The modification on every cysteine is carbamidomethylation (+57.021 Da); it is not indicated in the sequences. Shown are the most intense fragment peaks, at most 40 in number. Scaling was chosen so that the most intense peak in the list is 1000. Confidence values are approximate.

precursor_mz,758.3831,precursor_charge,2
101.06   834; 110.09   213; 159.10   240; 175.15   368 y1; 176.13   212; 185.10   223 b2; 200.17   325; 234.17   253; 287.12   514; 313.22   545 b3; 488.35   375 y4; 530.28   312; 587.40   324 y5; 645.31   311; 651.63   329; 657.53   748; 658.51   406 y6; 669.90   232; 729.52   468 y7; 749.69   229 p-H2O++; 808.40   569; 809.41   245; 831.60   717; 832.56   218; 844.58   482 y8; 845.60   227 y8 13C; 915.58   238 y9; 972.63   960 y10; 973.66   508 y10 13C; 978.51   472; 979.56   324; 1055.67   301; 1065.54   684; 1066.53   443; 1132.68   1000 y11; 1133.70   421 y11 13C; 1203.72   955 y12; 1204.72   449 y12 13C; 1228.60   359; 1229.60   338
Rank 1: IAQACGADAAVVVDR
P(correct): 0.99
Formula: C62H106N20O22S | Calculated mass: 1514.7511 Da | Share of listed intensity explained: 47% | Source protein: Uncharacterized protein (TGME49_312860, S8GC86) | Position in protein: 193-207 | Measured neutral mass: 1514.752 Da | Order not shown by the fragments: I1-A2, V12-D14

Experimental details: Sample origin: Toxoplasma gondii. Proteolysis was carried out with trypsin. MS instrument: Orbitrap Eclipse. MS2 resolution: low (0.5 m/z tolerance).